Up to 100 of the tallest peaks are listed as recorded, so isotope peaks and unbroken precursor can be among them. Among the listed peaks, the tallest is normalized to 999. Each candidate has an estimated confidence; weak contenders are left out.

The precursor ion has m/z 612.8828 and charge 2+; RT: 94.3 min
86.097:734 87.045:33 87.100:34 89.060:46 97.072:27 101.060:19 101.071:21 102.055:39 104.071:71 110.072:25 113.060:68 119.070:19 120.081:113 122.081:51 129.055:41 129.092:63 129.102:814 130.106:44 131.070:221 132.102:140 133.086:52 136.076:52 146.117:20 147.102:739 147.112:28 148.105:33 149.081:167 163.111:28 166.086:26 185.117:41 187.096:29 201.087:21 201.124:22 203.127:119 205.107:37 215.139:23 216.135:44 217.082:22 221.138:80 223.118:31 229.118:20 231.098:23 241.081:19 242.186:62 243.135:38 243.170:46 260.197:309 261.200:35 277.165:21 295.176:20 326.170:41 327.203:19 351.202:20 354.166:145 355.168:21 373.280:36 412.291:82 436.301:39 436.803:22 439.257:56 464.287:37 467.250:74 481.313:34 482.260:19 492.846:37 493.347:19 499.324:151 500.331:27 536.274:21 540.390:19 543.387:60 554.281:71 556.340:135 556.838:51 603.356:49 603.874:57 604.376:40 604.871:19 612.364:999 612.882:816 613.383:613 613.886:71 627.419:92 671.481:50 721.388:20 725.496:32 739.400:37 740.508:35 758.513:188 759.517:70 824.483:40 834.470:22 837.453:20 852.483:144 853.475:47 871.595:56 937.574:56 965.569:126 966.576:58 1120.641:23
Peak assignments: 132.102 -> y1 +L, 260.197 -> y2 +K, 373.280 -> y3 +I, 543.387 -> y5 +GL, 671.481 -> y6 +K, 758.513 -> y7 +S, 871.595 -> y8 +L, 436.301 -> y8^2, 492.846 -> y9^2 +L, 241.081 -> b2 +[Gln->pyro-Glu]-QE, 354.166 -> b3 +L, 467.250 -> b4 +L, 554.281 -> b5 +S, 739.400 -> b7 +KG, 852.483 -> b8 +L, 965.569 -> b9 +I, 242.186 -> y2-H2O, 243.170 -> y2-NH3, 740.508 -> y7-H2O, 536.274 -> b5-H2O, 721.388 -> b7-H2O, 834.470 -> b8-H2O, 326.170 -> a3, 439.257 -> a4, 824.483 -> a8, 937.574 -> a9, 603.874 -> precursor-H2O^2, 612.882 -> precursor^2, 412.291 -> int(KGLI), 86.097 -> immonium L/I, 101.071 -> immonium Q, 102.055 -> immonium E, 87.100 -> immonium L/I+i, 261.200 -> y2+i, 355.168 -> b3+i, 436.803 -> y8^2+i, 493.347 -> y9^2+i, 604.376 -> precursor-H2O^2+i, 613.383 -> precursor^2+i, 613.886 -> precursor^2+2i, 759.517 -> y7+i, 966.576 -> b9+i
Top candidate: [Gln->pyro-Glu]-QELLSKGLIKL 99%
Formula: C57H101N13O16
Mass error: +1.7 ppm
Matched intensity: 47%
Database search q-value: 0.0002
Protein: Small ribosomal subunit protein eS25 (RPS25, P62851)
Residues: 89-99
Taxon: Homo sapiens
Precursor neutral mass: 1223.751 Da

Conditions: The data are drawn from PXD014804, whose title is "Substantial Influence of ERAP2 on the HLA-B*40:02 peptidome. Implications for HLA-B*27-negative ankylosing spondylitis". The sample derives from Homo sapiens. Sample conditions: strain: HMy2.C1R transfected with HLA-B*40:02; material: B lymphoblastoid cells; extract: HLA class I-bound peptides (W6/32 immunoaffinity, acid elution). No protease was used to prepare these peptides. Spectra were recorded on Q Exactive using HCD fragmentation.